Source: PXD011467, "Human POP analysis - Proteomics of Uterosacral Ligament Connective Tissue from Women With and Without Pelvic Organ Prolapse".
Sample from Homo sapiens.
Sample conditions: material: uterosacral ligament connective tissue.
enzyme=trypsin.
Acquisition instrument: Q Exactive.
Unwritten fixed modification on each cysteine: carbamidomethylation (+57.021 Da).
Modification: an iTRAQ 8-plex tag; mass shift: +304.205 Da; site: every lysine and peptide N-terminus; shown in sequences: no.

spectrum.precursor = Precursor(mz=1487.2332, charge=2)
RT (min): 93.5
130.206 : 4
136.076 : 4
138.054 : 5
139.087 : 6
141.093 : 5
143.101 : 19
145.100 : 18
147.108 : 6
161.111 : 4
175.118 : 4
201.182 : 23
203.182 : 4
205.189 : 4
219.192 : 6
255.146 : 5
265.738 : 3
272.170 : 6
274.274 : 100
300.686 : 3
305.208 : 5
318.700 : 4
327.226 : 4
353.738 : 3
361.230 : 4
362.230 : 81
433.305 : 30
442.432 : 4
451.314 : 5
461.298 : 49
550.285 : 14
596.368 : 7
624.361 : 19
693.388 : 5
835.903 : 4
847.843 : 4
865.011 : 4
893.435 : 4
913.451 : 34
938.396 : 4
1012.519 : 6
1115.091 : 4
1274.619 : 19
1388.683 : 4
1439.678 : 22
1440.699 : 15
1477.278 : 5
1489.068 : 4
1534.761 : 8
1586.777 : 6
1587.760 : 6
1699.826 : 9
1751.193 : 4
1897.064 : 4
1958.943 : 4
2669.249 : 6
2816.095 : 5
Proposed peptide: GVYSSDVFDIFPGTYQTLEMFPR (99%)
Modified residues: only the fixed ones
Error: -1.8 ppm
Explained intensity: 52%
Backbone bonds with an ion: 12 of 22
Organism: Homo sapiens
Precursor neutral mass: 2972.452 Da
Assignments: imm Y 136.076, y1 175.118, y2-NH3 255.146, y2 272.170, cleaved tag 305.208, b1 362.230, a2 433.305, b2 461.298, y4 550.285, a3 596.368, b3 624.361, b4-H2O 693.388, y7 893.435, b6 913.451, b7 1012.519, b9 1274.619, y12 1439.678, b11 1534.761, y13 1586.777, y14 1699.826